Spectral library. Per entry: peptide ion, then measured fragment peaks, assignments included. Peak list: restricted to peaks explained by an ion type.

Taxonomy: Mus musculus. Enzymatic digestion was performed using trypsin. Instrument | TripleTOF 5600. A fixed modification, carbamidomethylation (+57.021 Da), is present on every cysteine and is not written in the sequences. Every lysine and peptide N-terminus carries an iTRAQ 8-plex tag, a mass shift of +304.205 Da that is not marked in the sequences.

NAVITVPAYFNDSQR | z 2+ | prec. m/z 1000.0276
(1097.504, 100) "y(9)"
(490.291, 52) "b(2)"
(589.357, 50) "b(3)"
(1297.619, 47) "y(11)"
(1410.702, 43) "y(12)"
(419.252, 41) "b(1)"
(390.210, 30) "y(3)"
(702.441, 28) "b(4)"
(884.543, 21) "b(6)-H2O"
(902.554, 20) "b(6)"
(1196.571, 20) "y(10)"
(785.483, 16) "b(5)-H2O"
(803.494, 14) "b(5)"
(561.363, 14) "a(3)"
(462.295, 11) "a(2)"
(175.119, 10) "y(1)"
(1080.465, 7) "y(9)-NH3"
(991.514, 7) "parent-NH3^2"
(708.296, 4) "int. PAYFND"
(766.339, 4) "y(6)"
(602.247, 4) "y(5)-NH3"
(572.336, 3) "b(3)-NH3"
(505.233, 3) "y(4)"
(158.092, 3) "y(1)-NH3"
(391.255, 3) "a(1)"
(749.322, 3) "y(6)-NH3"
(1233.703, 3) "b(9)"
Confidence: very high

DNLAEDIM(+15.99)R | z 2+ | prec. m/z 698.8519
(371.240, 100) "y(3)-CH4SO"
(962.480, 93) "b(6)"
(913.474, 81) "y(8)-CH4SO"
(420.246, 67) "b(1)"
(175.120, 65) "y(1)"
(534.280, 56) "b(2)"
(435.238, 37) "y(3)"
(1075.558, 34) "b(7)"
(718.404, 32) "b(4)"
(686.348, 32) "y(6)-CH4SO"
(847.434, 29) "b(5)"
(647.361, 25) "b(3)"
(1047.560, 24) "a(7)"
(486.266, 17) "y(4)-CH4SO"
(750.342, 17) "y(6)"
(619.362, 17) "a(3)"
(305.211, 14) "whole tag"
(1158.597, 13) "b(8)-CH4SO"
(977.483, 13) "y(8)"
Confidence: very high

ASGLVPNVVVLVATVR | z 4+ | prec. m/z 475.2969
(212.103, 100) "int. PN"
(520.297, 90) "b(3)"
(633.383, 83) "b(4)"
(311.172, 66) "int. VPN"
(732.449, 59) "b(5)"
(757.491, 57) "y(7)"
(545.338, 54) "y(5)"
(446.271, 45) "y(4)"
(605.388, 34) "a(4)"
(856.560, 34) "y(8)"
(376.246, 33) "b(1)"
(658.425, 32) "y(6)"
(410.239, 28) "int. VPNV"
(509.308, 23) "int. PNVVV"
(175.116, 22) "y(1)"
(502.296, 20) "b(3)-H2O"
(213.157, 19) "int. LV"
(463.278, 18) "b(2)"
(955.632, 18) "y(9)"
(943.547, 16) "b(7)"
(429.247, 13) "y(4)-NH3"
(622.390, 13) "int. PNVVVL"
(445.271, 13) "b(2)-H2O"
(375.239, 12) "y(3)"
(358.210, 11) "y(3)-NH3"
(1069.685, 10) "y(10)"
(714.437, 9) "b(5)-H2O"
(257.160, 8) "y(2)-NH3"
(312.226, 8) "int. VVL"
(640.406, 7) "y(6)-H2O"
(274.182, 7) "y(2)"
Confidence: very high